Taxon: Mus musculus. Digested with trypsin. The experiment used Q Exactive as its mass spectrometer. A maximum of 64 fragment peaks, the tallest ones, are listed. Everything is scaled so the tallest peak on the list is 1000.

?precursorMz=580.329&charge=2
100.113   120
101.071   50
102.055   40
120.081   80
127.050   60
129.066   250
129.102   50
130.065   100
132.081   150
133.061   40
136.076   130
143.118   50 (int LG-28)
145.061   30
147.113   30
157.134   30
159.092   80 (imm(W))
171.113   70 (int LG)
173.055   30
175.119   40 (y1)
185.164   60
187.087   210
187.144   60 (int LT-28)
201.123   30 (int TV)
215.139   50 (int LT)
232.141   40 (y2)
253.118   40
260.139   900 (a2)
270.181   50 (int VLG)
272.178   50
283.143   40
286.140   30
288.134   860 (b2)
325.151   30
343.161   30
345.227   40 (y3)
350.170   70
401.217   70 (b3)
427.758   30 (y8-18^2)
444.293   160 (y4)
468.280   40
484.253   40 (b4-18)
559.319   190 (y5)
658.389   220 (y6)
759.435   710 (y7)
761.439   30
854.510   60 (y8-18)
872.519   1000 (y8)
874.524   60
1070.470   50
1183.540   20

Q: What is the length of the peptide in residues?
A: 10 amino acid residues.

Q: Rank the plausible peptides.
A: TWLTVDVLGR
Estimated probability: 0.99

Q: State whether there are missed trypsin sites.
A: It has none.